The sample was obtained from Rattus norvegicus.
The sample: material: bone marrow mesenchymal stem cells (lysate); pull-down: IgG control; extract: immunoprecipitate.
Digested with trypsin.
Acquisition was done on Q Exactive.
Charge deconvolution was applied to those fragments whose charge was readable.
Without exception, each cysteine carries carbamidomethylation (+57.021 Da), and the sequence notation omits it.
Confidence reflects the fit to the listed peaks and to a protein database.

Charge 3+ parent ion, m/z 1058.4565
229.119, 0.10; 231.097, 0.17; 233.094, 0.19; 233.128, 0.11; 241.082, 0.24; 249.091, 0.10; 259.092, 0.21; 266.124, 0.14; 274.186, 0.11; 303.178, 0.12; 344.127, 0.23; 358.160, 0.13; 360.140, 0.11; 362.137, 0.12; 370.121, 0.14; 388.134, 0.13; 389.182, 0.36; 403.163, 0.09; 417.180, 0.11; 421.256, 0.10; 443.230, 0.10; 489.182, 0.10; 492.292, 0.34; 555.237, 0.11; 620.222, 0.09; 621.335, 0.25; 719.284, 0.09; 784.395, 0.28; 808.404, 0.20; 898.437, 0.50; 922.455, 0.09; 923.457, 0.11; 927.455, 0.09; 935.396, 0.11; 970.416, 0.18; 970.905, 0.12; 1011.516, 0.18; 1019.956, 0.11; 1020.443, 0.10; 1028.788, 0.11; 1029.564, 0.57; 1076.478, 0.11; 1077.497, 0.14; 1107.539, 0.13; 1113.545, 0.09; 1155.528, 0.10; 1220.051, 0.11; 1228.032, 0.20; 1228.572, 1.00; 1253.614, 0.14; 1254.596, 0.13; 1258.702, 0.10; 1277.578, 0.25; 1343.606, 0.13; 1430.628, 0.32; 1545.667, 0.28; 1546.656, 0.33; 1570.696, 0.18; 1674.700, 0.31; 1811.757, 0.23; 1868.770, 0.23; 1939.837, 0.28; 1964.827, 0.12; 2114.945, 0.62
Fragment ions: 274.186: y2 +VR, 421.256: y3 +F, 492.292: y4 +A, 621.335: y5 +E, 784.395: y6 +Y, 898.437: y7 +N, 1011.516: y8 +I, 1228.572: y10 +GC, 1228.032: y21(2+), 1277.578: y22(2+) +V, 233.094: b2 +MT, 362.137: b3 +E, 620.222: b5 +EE, 719.284: b6 +V, 344.127: b3-18, 266.124: int. AGH, 358.160: int. EEV, 360.140: int. TEE, 370.121: int. EEE-18, 388.134: int. EEE, 489.182: int. TEEE
ID: MTEEEVEM(ox)LVAGHEDS(fo)NGCINYEAFVR (confidence 35%)